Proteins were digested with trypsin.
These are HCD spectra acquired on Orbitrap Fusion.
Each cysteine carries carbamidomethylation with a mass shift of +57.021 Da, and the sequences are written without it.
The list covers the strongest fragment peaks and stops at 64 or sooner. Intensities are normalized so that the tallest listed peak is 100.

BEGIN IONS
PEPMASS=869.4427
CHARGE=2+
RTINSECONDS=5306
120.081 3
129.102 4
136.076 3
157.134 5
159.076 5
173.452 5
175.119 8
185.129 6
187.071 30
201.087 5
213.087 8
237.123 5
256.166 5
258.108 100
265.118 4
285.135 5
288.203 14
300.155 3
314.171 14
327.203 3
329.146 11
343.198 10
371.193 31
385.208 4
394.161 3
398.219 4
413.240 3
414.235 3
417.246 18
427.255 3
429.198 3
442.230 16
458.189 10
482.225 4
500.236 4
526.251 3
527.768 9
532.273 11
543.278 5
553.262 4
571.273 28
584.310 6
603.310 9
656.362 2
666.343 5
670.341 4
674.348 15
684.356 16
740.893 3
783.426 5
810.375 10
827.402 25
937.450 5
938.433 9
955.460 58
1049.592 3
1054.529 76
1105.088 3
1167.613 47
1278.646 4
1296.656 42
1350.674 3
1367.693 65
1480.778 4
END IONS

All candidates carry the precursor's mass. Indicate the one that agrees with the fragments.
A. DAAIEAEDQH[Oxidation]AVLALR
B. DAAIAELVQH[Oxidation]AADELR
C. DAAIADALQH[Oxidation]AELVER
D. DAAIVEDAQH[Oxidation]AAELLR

Pick B, DAAIAELVQH[Oxidation]AADELR. Matched ions (b and y): 13 for A, 23 for B, 10 for C and 9 for D.

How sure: 90%
Identified fragments: AI-CO internal at 157.13, a2 at 159.08, y1 at 175.12, AI internal at 185.13, b2 at 187.07, AE internal at 201.09, AAI internal at 256.17, b3 at 258.11, y2 at 288.20, IAE internal at 314.17, AAIA internal at 327.20, a4 at 343.20, b4 at 371.19, AIAE internal at 385.21, AELV internal at 413.24, a5 at 414.24, y3 at 417.25, IAEL internal at 427.26, ADEL internal at 429.20, b5 at 442.23, y9++ at 527.77, y4 at 532.27, a6 at 543.28, b6-H2O at 553.26, b6 at 571.27, y10++ at 584.31, y5 at 603.31, a7 at 656.36, b7-H2O at 666.34, y6 at 674.35, b7 at 684.36, y13++ at 740.89, b8 at 783.43, y7-NH3 at 810.38, y7 at 827.40, y8-H2O at 937.45, y8-NH3 at 938.43, y8 at 955.46, y9 at 1054.53, y10 at 1167.61, y11-H2O at 1278.65, y11 at 1296.66, y12-NH3 at 1350.67, y12 at 1367.69, y13 at 1480.78